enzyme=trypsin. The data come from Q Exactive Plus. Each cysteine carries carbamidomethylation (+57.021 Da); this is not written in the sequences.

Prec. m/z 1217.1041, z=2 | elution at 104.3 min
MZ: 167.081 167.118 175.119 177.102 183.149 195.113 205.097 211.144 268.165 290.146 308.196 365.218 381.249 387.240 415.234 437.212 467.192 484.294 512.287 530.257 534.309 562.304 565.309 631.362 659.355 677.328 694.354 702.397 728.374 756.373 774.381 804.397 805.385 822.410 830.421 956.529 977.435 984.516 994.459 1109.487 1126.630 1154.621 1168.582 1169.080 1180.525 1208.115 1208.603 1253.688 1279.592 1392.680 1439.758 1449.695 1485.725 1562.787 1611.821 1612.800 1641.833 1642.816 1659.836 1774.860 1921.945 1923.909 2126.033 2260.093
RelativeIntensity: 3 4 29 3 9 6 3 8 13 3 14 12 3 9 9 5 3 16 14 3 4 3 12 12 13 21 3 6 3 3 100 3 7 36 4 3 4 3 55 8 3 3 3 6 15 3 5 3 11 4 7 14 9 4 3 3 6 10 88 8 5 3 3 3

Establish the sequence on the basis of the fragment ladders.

At charge 2+, a precursor m/z of 1217.1041 gives a neutral mass of 2432.194 Da.

y series | from C-terminus | start H2O + H+ (19.018):
y1 175.119: +156.101 = R
y2 290.146: +115.027 = D
y3 437.212: +147.066 = F
y4 565.309: +128.097 = K
y5 694.354: +129.045 = E
y6 822.410: +128.056 = Q
y8 994.459: +172.049 = tentatively D + G, order unknown
y9 1109.487: +115.028 = D
y10 1180.525: +71.038 = A
y11 1279.592: +99.067 = V
y12 1392.680: +113.088 = L/I
y13 1449.695: +57.015 = G
y14 1562.787: +113.092 = L/I
y15 1659.836: +97.049 = P
y16 1774.860: +115.024 = D
y17 1921.945: +147.085 = F
y19 2126.033: +204.088 = tentatively F + G, order unknown
Mass difference, last y ion to MH+: 307.17 = a gap that this step does not resolve

The b-ion series, read from the N-terminus, with a start of 1.007 (one proton):
b2 195.113: +194.106 = maybe P + P
b3 308.196: +113.083 = L/I
b4 365.218: +57.022 = G
b5 512.287: +147.069 = F
b6 659.355: +147.068 = F
b7 774.381: +115.026 = D
b9 984.516: +210.135 = tentatively L/I + P, order unknown
b11 1154.621: +170.105 = tentatively A + V, or G + L/I, order unknown
b12 1253.688: +99.067 = V
b 1439.758: +186.070 = tentatively W, or A + D, or E + G, order unknown

That gives [194.106]LGFFDPLGLVAD[172.049]QEKFDR; these steps do not settle the rest. Any L could be I.

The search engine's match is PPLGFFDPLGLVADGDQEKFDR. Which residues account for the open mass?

194.106 Da is PP, whose residues add up to 194.106.
172.049 Da is GD, whose residues add up to 172.048.
Whole peptide: calculated 2432.201 Da, measured 2432.194.

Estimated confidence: firm, 99%
Fragment annotation: 774.381 -> b7 | 1659.836 -> y15 | 994.459 -> y8 | 822.410 -> y6 | 175.119 -> y1 | 677.328 -> y5-NH3 | 484.294 -> a5 | 1180.525 -> y10 | 1449.695 -> y13 | 512.287 -> b5 | 308.196 -> b3 | 659.355 -> b6 | 268.165 -> internal PLG | 631.362 -> a6 | 365.218 -> b4 | 565.309 -> y4 | 1279.592 -> y11 | 1642.816 -> y15-NH3 | 183.149 -> internal PL-CO | 415.234 -> internal PLGF | 1774.860 -> y16 | 1109.487 -> y9 | 211.144 -> internal PL | 1439.758 -> b14 | 805.385 -> y6-NH3 | 1641.833 -> y15-H2O | 195.113 -> b2 | 1169.080 -> y21++ isotope | 1921.945 -> y17 | 437.212 -> y3 | 1208.603 -> parent-NH3++ | 1392.680 -> y12 | 167.118 -> a2 | 1562.787 -> y14 | 977.435 -> y8-NH3 | 830.421 -> y15++ | 467.192 -> internal GFFD | 562.304 -> internal PLGFF | 956.529 -> a9 | 381.249 -> internal PLGL | 804.397 -> y6-H2O | 2126.033 -> y19 | 205.097 -> internal GF | 1154.621 -> b11 | 1168.582 -> y21++ | 756.373 -> b7-H2O | 1253.688 -> b12 | 984.516 -> b9 | 290.146 -> y2 | 694.354 -> y5 | 1126.630 -> a11 | 177.102 -> b2-H2O